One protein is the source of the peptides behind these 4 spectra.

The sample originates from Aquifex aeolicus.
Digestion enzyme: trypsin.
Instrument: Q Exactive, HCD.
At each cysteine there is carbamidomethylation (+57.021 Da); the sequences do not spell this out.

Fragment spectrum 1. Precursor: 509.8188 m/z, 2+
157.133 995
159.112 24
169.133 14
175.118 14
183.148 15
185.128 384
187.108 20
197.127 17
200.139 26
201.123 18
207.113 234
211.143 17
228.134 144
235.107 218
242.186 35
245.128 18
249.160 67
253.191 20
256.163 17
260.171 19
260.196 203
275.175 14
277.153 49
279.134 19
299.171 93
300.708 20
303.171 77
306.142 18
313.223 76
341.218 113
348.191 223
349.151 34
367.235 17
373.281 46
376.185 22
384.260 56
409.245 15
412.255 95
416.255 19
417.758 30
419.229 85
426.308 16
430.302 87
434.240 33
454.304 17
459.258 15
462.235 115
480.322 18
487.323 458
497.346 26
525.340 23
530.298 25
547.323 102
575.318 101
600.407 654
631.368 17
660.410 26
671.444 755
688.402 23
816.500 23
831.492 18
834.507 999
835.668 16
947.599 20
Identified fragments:
260.20 → y2
373.28 → y3
430.30 → y4
487.32 → y5
600.41 → y6
300.71 → y6++
671.44 → y7
834.51 → y8
417.76 → y8++
947.60 → y9
185.13 → b2
348.19 → b3
419.23 → b4
242.19 → y2-H2O
409.25 → y8-NH3++
157.13 → a2
207.11 → YA-CO internal
228.13 → IGG internal
235.11 → YA internal
249.16 → LY-CO internal
277.15 → LY internal
299.17 → AIGG internal
341.22 → IGGI internal
ID: ALYAIGGILK, confident

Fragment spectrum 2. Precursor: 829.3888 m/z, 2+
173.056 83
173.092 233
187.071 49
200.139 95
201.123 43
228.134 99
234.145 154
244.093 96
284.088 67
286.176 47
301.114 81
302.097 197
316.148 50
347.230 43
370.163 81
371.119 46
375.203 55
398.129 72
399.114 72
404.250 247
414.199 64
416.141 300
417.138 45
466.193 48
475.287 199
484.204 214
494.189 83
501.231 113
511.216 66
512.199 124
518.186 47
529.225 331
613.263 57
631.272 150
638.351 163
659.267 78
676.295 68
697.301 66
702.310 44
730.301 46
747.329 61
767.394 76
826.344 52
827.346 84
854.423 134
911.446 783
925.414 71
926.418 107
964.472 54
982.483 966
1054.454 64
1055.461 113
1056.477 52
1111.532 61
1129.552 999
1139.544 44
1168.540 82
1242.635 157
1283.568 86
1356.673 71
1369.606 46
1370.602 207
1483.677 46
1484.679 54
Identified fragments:
234.15 → y2
347.23 → y3
404.25 → y4
475.29 → y5
638.35 → y6
767.39 → y7
854.42 → y8
911.45 → y9
982.48 → y10
1129.55 → y11
1242.64 → y12
1356.67 → y13
173.06 → b2
302.10 → b3
416.14 → b4
529.23 → b5
676.30 → b6
747.33 → b7
964.47 → y10-H2O
1111.53 → y11-H2O
284.09 → b3-H2O
398.13 → b4-H2O
399.11 → b4-NH3
511.22 → b5-H2O
512.20 → b5-NH3
659.27 → b6-NH3
730.30 → b7-NH3
501.23 → a5
187.07 → GE internal
200.14 → NL-CO internal
201.12 → LS internal
228.13 → NL internal
244.09 → EN internal
301.11 → GEN internal
375.20 → NLF internal
414.20 → GENL internal
ID: N[Deamidated]GENLFAGSEYAGLSK, probable

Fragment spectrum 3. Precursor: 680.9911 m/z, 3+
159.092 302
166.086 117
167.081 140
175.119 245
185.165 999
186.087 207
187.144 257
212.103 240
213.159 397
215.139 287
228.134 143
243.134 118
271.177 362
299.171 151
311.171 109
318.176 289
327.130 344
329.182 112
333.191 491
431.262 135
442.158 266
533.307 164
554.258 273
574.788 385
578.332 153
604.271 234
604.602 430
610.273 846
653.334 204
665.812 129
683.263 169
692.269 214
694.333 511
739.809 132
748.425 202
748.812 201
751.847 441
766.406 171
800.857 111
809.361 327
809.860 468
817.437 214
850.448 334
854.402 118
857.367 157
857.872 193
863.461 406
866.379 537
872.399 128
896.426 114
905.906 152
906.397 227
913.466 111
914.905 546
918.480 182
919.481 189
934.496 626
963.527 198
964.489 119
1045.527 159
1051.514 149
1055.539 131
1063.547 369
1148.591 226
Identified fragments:
333.19 → y2
533.31 → y4
817.44 → y6
918.48 → y7
1055.54 → y8
694.33 → y12++
751.85 → y13++
809.36 → y14++
866.38 → y15++
914.91 → y16++
610.27 → y16+++
213.16 → b2
857.37 → y15-H2O++
857.87 → y15-NH3++
905.91 → y16-H2O++
906.40 → y16-NH3++
185.17 → a2
327.13 → PND internal
442.16 → PNDN[Deamidated] internal
159.09 → Imm-W
809.86 → y14++ isotope
919.48 → y7 isotope
ID: VLPNDN[Deamidated]GSGMHTHFSIWK, confident

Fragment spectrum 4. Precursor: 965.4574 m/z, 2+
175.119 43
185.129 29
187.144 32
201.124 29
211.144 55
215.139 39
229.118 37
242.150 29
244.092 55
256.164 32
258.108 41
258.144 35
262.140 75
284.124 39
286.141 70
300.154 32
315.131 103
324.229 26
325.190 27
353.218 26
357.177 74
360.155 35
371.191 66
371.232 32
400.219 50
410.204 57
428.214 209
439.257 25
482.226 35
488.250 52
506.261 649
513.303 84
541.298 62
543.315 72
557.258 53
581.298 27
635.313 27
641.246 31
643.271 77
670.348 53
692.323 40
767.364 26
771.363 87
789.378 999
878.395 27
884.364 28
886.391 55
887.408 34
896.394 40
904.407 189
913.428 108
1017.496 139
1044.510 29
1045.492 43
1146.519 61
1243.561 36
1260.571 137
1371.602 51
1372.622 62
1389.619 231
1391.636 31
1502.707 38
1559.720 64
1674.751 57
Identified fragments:
262.14 → y2
506.26 → y4
635.31 → y5
692.32 → y6
789.38 → y7
904.41 → y8
1017.50 → y9
1146.52 → y10
1260.57 → y11
1389.62 → y12
1502.71 → y13
1559.72 → y14
1674.75 → y15
256.16 → b3
371.19 → b4
428.21 → b5
541.30 → b6
670.35 → b7
913.43 → b9
488.25 → y4-H2O
771.36 → y7-H2O
886.39 → y8-H2O
1243.56 → y11-NH3
1371.60 → y12-H2O
410.20 → b5-H2O
767.36 → b8-NH3
896.39 → b9-NH3
400.22 → a5
513.30 → a6
185.13 → AI internal
201.12 → ID-CO internal
229.12 → ID internal
244.09 → EN internal
284.12 → PGE internal
286.14 → IDG internal
300.15 → AID internal
357.18 → IEN internal
360.16 → PFD internal
643.27 → PGEPFD internal
ID: AAIDGIENEIDPGEPFDK, confident

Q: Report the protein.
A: Glutamine synthetase (glnA, O66514).

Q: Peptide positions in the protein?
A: VLPNDNGSGMHTHFSIWK (259-276), NGENLFAGSEYAGLSK (277-292), ALYAIGGILK (294-303), AAIDGIENEIDPGEPFDK (378-395).

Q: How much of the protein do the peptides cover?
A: 62 of the 469 residues, or 13%.